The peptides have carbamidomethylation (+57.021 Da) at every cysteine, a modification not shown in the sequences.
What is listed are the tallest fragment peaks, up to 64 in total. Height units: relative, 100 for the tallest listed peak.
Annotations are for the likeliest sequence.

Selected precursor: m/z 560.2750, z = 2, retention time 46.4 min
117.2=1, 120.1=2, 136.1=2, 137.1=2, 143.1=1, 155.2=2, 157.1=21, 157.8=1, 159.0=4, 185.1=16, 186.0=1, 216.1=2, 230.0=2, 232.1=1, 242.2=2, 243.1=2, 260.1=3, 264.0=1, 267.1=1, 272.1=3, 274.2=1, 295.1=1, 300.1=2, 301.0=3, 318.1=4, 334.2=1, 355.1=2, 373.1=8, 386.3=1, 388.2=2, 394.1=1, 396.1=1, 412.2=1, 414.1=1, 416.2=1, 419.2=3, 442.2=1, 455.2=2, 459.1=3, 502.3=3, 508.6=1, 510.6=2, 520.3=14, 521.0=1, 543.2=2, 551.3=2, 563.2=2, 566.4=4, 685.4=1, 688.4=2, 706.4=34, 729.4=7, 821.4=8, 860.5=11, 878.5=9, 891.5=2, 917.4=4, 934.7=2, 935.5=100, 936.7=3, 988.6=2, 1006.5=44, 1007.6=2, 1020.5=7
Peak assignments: 157.1 = a2, 159.0 = immonium W, 185.1 = y1 or b2, 272.1 = y2, 373.1 = y3, 502.3 = y4-H2O, 520.3 = y4, 551.3 = precursor-H2O++, 688.4 = y5-H2O, 706.4 = y5, 729.4 = b7-H2O, 821.4 = y6, 860.5 = y7-H2O, 878.5 = y7, 935.5 = y8, 988.6 = y9-H2O, 1006.5 = y9, 1007.6 = y9 M+1
Match: LAGGDWFTSR(+10.01)
Confidence: confident, 99%
Elemental formula: C44[13C]6H72N10[15N]4O15
Calculated mass: 1118.5384 Da
Matched intensity: 76%
Backbone bonds with an ion: 8 of 9
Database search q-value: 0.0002
Neutral mass: 1118.535 Da
Residues the ladder does not order: S9-R10

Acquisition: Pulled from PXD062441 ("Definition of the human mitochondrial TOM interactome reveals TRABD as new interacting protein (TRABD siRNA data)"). In terms of species, the sample is from Homo sapiens. Experimental condition: strain: HEK293 Flp-In T-REx; material: whole cell lysate; medium: SILAC DMEM high glucose with 10% dialyzed FBS; time: 72 h after siRNA transfection; silac mix: TRABD siRNA versus non-targeting siRNA. The protease here was trypsin. Setup: Orbitrap Ascend, HCD. Fragment m/z values are accurate only to about 0.5.